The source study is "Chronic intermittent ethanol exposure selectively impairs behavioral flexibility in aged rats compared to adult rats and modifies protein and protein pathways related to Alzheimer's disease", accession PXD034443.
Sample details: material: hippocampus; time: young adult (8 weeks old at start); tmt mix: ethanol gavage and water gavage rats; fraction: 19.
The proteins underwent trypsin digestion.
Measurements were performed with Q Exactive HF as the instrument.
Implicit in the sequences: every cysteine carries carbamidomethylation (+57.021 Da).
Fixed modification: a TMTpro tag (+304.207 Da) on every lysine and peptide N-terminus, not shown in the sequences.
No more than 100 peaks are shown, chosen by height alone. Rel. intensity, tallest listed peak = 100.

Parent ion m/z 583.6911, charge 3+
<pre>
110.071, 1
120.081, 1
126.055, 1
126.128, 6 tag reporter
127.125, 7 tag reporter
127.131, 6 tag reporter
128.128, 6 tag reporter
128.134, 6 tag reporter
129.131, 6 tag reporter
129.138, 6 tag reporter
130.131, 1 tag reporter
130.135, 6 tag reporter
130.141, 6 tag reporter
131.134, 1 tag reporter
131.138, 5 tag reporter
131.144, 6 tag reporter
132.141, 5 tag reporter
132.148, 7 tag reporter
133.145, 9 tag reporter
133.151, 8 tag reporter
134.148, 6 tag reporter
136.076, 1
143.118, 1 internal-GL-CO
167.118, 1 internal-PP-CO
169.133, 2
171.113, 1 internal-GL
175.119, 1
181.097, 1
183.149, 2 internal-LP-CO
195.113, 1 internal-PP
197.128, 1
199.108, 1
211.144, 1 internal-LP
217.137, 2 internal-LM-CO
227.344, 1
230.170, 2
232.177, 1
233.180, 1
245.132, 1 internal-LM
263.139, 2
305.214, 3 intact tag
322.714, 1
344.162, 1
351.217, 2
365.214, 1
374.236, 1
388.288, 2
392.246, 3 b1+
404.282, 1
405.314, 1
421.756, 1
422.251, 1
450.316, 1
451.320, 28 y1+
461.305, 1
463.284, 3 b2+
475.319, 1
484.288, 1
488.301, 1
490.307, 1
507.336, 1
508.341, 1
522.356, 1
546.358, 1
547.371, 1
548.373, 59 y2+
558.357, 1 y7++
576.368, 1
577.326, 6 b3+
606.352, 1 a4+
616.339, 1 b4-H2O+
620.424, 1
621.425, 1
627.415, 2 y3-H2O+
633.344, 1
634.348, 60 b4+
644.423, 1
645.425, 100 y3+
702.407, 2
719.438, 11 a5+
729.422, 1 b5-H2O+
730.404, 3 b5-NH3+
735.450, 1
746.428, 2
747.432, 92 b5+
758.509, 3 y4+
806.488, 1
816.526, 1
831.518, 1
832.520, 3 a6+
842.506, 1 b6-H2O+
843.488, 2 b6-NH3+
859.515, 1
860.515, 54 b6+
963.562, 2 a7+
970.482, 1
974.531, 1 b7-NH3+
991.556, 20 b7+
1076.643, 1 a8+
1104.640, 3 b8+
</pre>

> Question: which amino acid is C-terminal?
Residue: lysine (K).

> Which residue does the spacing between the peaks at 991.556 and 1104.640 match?
Difference 113.084, in line with leucine or isoleucine (L/I) (residue mass 113.084).

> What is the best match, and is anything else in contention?
SANGLLMLPPK
Confidence: 99%

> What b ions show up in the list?
b1, b2, b3, b4, b5, b6, b7 and b8.

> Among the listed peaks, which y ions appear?
y1, y2, y3, y4 and y7.

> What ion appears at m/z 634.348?
The peak at m/z 634.348 belongs to b4+, i.e. the first 4 residues (SANG), charge 1+.

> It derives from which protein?
Gephyrin (Gphn, Q03555), residues 737 to 747.